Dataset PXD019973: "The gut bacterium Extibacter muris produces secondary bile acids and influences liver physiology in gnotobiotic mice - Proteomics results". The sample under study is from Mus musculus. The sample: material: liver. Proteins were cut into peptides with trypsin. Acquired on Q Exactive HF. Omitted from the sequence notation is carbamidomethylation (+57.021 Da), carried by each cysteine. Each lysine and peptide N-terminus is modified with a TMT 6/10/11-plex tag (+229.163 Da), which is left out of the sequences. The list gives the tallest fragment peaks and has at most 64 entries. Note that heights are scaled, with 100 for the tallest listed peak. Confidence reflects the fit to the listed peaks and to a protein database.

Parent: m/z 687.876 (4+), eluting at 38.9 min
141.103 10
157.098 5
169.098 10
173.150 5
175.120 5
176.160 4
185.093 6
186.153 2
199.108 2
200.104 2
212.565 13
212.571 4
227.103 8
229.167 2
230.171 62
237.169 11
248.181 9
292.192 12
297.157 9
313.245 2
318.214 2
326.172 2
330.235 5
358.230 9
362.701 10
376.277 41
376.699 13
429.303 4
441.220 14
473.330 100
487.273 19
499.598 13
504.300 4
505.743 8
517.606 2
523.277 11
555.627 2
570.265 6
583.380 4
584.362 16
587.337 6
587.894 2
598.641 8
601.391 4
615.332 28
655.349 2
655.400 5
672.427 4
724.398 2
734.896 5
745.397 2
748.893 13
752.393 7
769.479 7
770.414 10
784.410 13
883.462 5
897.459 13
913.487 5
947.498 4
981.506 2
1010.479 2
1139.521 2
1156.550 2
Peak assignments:
y1 +K	376.28
y2 +P	473.33
y2^2+	237.17
y3 +Q	601.39
y4 +A	672.43
y5 +P	769.48
b1 +Q	358.23
b2 +E	487.27
b3 +Q	615.33
b4 +H	752.39
b4^2+	376.70
b5^2+ +E	441.22
b6 +E	1010.48
b6^2+	505.74
b7 +E	1139.52
b7^2+	570.27
b8^2+ +K	748.89
b8^3+	499.60
b9^2+ +A	784.41
b9^3+	523.28
b10^3+ +P	555.63
b11^2+ +E	897.46
b11^3+	598.64
y3-H2O	583.38
y3-NH3	584.36
y4-NH3	655.40
b13-H2O^2+	981.51
a1	330.24
a3	587.34
a4	724.40
AP-CO internal	141.10
SP-CO internal	157.10
AP internal	169.10
SP internal	185.09
PE-CO internal	199.11
AQ internal	200.10
PE internal	227.10
PAQ internal	297.16
PEV internal	326.17
KA internal	429.30
EEEK internal	745.40
whole tag	230.17
Call: QEQHEEEKAPEVSPAQPK 99%
Formula: C111[13C]12H197N28[15N]3O39
Matched intensity: 82%
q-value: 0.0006
Taxon: Mus musculus
Order not shown by the fragments: V12-S13